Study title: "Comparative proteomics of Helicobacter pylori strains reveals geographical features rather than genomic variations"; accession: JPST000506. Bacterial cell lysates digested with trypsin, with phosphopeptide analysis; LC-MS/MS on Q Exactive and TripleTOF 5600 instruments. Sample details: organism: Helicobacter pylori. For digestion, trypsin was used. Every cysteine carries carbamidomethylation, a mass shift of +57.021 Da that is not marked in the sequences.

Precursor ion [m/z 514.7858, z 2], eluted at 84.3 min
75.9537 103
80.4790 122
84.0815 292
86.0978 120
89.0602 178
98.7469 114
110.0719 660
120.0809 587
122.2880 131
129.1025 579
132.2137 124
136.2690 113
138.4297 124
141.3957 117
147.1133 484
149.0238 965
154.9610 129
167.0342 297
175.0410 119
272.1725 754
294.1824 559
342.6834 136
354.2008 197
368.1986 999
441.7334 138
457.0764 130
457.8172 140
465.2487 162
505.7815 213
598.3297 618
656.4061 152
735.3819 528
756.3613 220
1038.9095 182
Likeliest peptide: RPSSLGHFK [0.90]
Monoisotopic mass: 1027.5563 Da | Error: +0.7 ppm | Bonds covered: 3 of 8 | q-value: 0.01
Marked peaks: imm. K-NH3 at 84.08 | imm. L/I at 86.10 | imm. H at 110.07 | imm. F at 120.08 | y1-H2O at 129.10 | y1 at 147.11 | y2 at 294.18 | b7²⁺ at 368.20 | b8²⁺ at 441.73 | parent-H2O²⁺ at 505.78 | b6 at 598.33 | b7 at 735.38